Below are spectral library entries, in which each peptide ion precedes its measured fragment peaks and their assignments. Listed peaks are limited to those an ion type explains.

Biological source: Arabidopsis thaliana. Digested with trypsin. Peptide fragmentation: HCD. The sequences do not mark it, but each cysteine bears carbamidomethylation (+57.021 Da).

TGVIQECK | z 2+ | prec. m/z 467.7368
(101.071 12) <Q immonium>
(129.102 79) <y1-H2O>
(130.086 29) <y1-NH3>
(131.081 35) <a2>
(133.042 17) <C(cam) immonium>
(147.112 38) <y1>
(159.076 74) <b2>
(230.113 5) <int(QE-CO)>
(240.097 9) <int(QE-H2O)>
(240.135 16) <b3-H2O>
(242.149 25) <int(IQ)>
(258.109 13) <int(QE)>
(258.145 28) <b3>
(289.133 16) <y2-H2O>
(290.081 9) <int(EC)>
(290.117 12) <y2-NH3>
(307.143 100) <y2>
(341.218 9) <int(VIQ)>
(371.193 14) <int(IQE)>
(418.175 51) <y3-H2O>
(436.185 31) <y3>
(546.233 37) <y4-H2O>
(547.220 66) <y4-NH3>
(564.243 40) <y4>
(677.329 64) <y5>
(776.393 8) <y6>
(833.413 16) <y7>
ID confidence: 0.99

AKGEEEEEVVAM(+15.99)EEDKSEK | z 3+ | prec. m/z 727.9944
(200.140 22) <b2>
(363.187 43) <y3>
(491.286 29) <y4>
(735.356 46) <y6>
(773.323 27) <b7>
(864.401 70) <y7>
(902.379 92) <b8>
(947.438 45) <y8-CH4SO>
(983.440 32) <b9-H2O>
(1001.440 100) <b9>
(1011.423 80) <y8>
(1018.470 98) <y9-CH4SO>
(1082.466 75) <y9>
(1117.543 55) <y10-CH4SO>
(1181.541 53) <y10>
ID confidence: 0.99